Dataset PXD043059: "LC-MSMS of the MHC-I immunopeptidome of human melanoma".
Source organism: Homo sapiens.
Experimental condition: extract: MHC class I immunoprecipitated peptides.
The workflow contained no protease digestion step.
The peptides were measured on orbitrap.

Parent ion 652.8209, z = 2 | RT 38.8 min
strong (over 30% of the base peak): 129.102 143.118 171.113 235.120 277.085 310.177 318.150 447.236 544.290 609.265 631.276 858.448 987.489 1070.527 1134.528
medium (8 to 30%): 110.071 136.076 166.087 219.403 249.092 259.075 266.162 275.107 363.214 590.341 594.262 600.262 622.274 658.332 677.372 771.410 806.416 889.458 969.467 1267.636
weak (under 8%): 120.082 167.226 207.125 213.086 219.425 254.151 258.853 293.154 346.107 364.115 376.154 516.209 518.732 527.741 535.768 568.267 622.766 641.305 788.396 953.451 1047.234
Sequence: AVM[Oxidation]ESINPHKY
Probability correct: 99%
Monoisotopic mass: 1303.6231 Da; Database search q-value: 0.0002; Taxon: Homo sapiens; Observed mass: 1303.627 Da; Order taken from the database: A1-V2, K10-Y11
Peak identities:
mz,ion
143.118,a2
544.290,y4
858.448,y7
171.113,b2
1134.528,y9
987.489,y8
277.085,internal M[Oxidation]E
310.177,y2
1070.527,y9-CH4SO
318.150,b3
447.236,y3
235.120,internal PH
363.214,internal PHK
136.076,Y immonium
266.162,internal HK
771.410,y6
259.075,internal M[Oxidation]E-H2O
110.071,H immonium
249.092,internal M[Oxidation]E-CO
658.332,y5
254.151,b3-CH4SO
346.107,internal M[Oxidation]ES-H2O
641.305,y5-NH3
376.154,internal VM[Oxidation]E
293.154,y2-NH3
516.209,b5-H2O
207.125,internal PH-CO
364.115,internal M[Oxidation]ES